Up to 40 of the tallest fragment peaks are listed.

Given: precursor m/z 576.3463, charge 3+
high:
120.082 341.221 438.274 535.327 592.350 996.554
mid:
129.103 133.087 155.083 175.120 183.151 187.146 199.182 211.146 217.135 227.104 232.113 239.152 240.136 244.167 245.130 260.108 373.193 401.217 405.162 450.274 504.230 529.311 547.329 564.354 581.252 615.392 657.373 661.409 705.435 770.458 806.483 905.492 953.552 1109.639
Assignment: QKPLPPLFTLGPPPPK (confidence 99%)
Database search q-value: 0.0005 | Species: Homo sapiens | Precursor neutral mass: 1726.017 Da
Labelled peaks: y2 at 244.167, y3 at 341.221, y4 at 438.274, y5 at 535.327, y6 at 592.350, y7 at 705.435, y8 at 806.483, y9 at 953.552, b5 at 564.354, b6 at 661.409, y1-H2O at 129.103, b2-H2O at 239.152, b2-NH3 at 240.136, b4-NH3 at 450.274, b5-NH3 at 547.329, int GP at 155.083, int PL-CO at 183.151, int PL at 211.146, immonium F at 120.082

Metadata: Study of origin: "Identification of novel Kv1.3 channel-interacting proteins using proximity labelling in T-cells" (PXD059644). The sample analysed here came from Homo sapiens. Conditions of this sample: strain: Jurkat clone E6-1; material: cells; medium: RPMI-1640 with 10% FBS. enzyme=trypsin. Run on Q Exactive. These are deconvoluted peaks, so an ion of higher charge, the precursor included, can appear at its 1+ m/z.